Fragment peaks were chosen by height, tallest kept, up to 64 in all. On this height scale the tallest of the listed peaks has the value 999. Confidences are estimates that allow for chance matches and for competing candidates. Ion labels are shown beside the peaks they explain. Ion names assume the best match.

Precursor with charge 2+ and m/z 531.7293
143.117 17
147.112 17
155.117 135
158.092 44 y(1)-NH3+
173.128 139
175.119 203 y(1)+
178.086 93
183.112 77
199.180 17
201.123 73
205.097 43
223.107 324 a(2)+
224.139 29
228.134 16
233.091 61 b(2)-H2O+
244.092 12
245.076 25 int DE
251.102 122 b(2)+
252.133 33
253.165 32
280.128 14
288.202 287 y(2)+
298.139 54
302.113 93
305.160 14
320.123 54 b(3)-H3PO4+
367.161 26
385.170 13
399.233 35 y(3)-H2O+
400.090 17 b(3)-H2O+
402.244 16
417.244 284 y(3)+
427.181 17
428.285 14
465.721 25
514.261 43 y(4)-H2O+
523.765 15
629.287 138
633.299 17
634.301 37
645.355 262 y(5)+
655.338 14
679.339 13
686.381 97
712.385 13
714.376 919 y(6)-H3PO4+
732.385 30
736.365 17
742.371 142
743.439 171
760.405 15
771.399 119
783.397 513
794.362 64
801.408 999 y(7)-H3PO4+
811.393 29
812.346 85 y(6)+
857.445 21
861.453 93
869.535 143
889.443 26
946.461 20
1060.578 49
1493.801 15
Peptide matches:
1) YSS[Phospho]LDELR, 99%
Elemental formula: C42H68N11O19P
Precursor error: +0.9 ppm
Share of listed intensity explained: 57%
Cleavages seen: 5 of 7
Species: Mus musculus

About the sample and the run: Taxon: Mus musculus. The digesting enzyme was trypsin. Instrument of acquisition: Q Exactive HF. Multiply charged fragments may be listed at their singly charged m/z, since the data were charge-deconvoluted.